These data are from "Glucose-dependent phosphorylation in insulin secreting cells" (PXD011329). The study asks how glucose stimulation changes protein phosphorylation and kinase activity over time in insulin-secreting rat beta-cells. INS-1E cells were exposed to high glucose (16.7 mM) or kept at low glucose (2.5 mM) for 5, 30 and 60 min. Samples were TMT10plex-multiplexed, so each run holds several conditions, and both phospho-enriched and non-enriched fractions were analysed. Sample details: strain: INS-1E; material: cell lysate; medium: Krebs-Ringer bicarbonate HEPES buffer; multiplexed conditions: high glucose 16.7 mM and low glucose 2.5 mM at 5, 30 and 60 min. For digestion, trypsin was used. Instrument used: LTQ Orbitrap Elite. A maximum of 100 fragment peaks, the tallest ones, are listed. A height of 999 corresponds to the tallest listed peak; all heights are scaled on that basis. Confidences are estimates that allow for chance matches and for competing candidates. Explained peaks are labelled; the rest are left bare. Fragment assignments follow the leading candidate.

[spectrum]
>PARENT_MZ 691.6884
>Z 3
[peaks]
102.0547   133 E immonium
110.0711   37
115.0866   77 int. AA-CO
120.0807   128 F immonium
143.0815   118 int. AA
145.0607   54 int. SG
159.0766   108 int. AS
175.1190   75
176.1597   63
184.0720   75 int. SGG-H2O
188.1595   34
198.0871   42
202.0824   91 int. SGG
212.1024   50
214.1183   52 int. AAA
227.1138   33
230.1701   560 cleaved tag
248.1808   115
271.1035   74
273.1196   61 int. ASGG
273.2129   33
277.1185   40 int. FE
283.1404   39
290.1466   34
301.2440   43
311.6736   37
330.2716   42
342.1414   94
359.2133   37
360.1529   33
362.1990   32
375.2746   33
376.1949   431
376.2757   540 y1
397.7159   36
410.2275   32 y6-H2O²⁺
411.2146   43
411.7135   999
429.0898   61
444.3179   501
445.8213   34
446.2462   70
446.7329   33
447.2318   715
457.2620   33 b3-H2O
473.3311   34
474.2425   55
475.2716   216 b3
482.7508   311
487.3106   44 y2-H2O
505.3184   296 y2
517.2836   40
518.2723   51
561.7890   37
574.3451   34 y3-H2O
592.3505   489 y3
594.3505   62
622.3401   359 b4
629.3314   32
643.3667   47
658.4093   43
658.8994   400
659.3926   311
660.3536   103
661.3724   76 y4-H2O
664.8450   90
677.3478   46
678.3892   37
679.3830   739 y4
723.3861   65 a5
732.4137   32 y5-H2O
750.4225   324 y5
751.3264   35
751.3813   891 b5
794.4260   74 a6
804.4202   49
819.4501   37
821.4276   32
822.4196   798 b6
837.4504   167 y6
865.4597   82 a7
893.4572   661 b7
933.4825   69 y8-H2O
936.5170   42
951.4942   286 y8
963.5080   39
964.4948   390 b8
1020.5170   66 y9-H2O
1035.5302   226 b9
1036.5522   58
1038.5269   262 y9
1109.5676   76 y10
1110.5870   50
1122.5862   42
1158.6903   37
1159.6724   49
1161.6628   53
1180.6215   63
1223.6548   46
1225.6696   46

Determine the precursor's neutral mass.
Applying (m/z − 1.00728) × 3 yields 2072.043 Da.

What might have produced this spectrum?
[TMT6plex]-GTSFEAAAASGGSASSEK[TMT6plex], probability 99%